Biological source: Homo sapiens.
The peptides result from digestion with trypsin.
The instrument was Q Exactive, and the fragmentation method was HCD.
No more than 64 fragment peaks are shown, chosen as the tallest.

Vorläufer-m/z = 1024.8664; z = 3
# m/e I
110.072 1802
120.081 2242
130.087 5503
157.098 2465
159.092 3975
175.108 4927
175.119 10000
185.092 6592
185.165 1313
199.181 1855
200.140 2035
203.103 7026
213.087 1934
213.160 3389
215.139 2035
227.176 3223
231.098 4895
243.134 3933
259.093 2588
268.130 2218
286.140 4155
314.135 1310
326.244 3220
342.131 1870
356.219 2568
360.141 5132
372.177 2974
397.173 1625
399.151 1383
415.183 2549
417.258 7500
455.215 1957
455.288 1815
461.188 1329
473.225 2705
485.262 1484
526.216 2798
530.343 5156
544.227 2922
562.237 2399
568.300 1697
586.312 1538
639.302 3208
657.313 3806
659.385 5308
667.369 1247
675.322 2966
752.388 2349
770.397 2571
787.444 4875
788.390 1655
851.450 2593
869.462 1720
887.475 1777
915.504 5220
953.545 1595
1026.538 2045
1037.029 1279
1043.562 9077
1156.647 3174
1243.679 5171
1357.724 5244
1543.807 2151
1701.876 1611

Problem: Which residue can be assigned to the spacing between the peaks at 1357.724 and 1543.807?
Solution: The peaks are 186.083 apart, matching tryptophan (W) with residue mass 186.079.

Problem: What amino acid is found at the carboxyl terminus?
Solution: Arginine, i.e. R.

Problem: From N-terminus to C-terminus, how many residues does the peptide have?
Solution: It contains 25 residues.

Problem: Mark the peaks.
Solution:
175.119 y1
417.258 y2
530.343 y3
659.385 y4
787.444 y5
915.504 y6
1043.562 y7
1156.647 y8
1243.679 y9
1357.724 y10
1543.807 y11
1701.876 y13
1037.029 y16++
203.103 b2
562.237 b5
675.322 b6
887.475 b8
1026.538 y7-NH3
185.092 b2-H2O
286.140 b3-H2O
415.183 b4-H2O
544.227 b5-H2O
657.313 b6-H2O
770.397 b7-H2O
869.462 b8-H2O
175.108 a2
185.165 int. LV-CO
199.181 int. LL-CO
213.087 int. TE-H2O
213.160 int. LV
215.139 int. EL-CO
227.176 int. LL
231.098 int. TE
243.134 int. EL
259.093 int. EE
326.244 int. LLV
342.131 int. TEE-H2O
356.219 int. ELL
360.141 int. TEE
372.177 int. EEL
455.288 int. ELLV
461.188 int. TTEE
473.225 int. TEEL
485.262 int. EELL
159.092 Imm-W

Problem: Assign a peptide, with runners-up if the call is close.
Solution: {"TTTEELLVLLEEGTWNSIQQQEIK(+114.04)R": "99%"}

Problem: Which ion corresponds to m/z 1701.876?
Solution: m/z 1701.876: y13, the last 13 residues (GTWNSIQQQEIKR), charge 1+.